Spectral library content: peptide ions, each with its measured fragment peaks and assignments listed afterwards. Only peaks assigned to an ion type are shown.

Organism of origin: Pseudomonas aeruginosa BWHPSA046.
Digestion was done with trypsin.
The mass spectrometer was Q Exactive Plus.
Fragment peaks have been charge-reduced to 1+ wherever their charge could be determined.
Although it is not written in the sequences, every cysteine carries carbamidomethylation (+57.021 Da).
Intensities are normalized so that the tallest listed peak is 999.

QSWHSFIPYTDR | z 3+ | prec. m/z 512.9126
110.072 70 imm H
120.081 392 imm F
136.076 93 imm Y
158.092 63 y1-NH3
159.092 89 imm W
175.119 181 y1
304.632 52 b5-H2O²⁺
313.640 22 b5²⁺
391.193 76 y3
554.257 147 y4
609.239 59 b5-NH3
651.308 999 y5
756.309 59 b6-NH3
773.334 48 b6
Assignment confidence: 99%

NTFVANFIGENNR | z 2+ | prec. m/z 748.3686
120.081 835 imm F
143.118 90 internal VA-CO
171.113 84 internal VA
175.119 348 y1
186.088 139 internal AN
188.103 84 a2
198.087 82 b2-H2O
216.098 349 b2
244.093 83 internal EN
335.171 77 a3
343.161 75 y6-NH3²⁺
345.157 148 b3-H2O
363.166 302 b3
403.204 77 y3
462.232 159 b4
589.270 569 y5
702.349 328 y6
849.418 213 y7
963.462 482 y8
1017.468 71 y9-NH3
1034.497 999 y9
1133.568 384 y10
1280.642 183 y11
Assignment confidence: 99%

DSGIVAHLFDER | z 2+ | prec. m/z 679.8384
102.056 49 imm E
110.071 238 imm H
120.081 239 imm F
175.118 428 y1
209.103 67 internal AH
242.077 295 b3-H2O
251.150 137 internal HL
258.145 85 internal SGI
260.088 297 b3
304.161 929 y2
345.177 315 a4
373.171 416 b4
402.163 49 y3-NH3
419.186 80 y3
493.755 126 y8²⁺
566.255 148 y4
622.323 127 y11²⁺
793.421 49 b8
816.403 199 y6
887.436 999 y7
986.499 798 y8
1055.504 105 b10
Assignment confidence: 99%

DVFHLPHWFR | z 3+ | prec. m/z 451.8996
110.071 237 imm H
120.081 309 imm F
159.092 77 imm W
175.119 121 y1
187.108 829 a2
215.103 59 b2
223.155 133 internal HL-CO
251.150 143 internal HL
257.140 32 internal FH-CO
285.134 522 internal FH
322.186 71 y2
323.167 54 y4²⁺
371.693 112 y5²⁺
398.219 213 internal FHL
423.719 49 b7²⁺
496.763 90 y7²⁺
508.264 278 y3
570.300 119 y8²⁺
645.326 37 y4
742.377 999 y5
855.459 256 y6
992.522 148 y7
1139.592 135 y8
Assignment confidence: 99%

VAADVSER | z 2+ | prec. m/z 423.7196
72.081 999 imm V
84.045 70 imm E-H2O
88.040 19 imm D
102.056 35 imm E
115.087 31 internal AA-CO
143.083 34 internal AA
143.118 450 a2
158.092 40 y1-NH3
171.113 492 b2
175.119 155 y1
242.151 22 b3
304.161 35 y2
391.197 131 y3
490.261 387 y4
605.288 245 y5
676.325 767 y6
747.362 416 y7
Assignment confidence: 99%

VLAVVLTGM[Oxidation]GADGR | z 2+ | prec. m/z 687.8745
175.120 901 y1
185.165 577 a2
213.161 961 b2
232.140 581 y2
284.198 999 b3
355.270 268 a4
383.265 504 b4
615.290 449 y7-CH4SO
679.282 406 y7
780.325 414 y8
829.413 380 y9-CH4SO
893.418 697 y9
928.485 431 y10-CH4SO
992.493 673 y10
1091.566 301 y11
1162.592 272 y12
Assignment confidence: 99%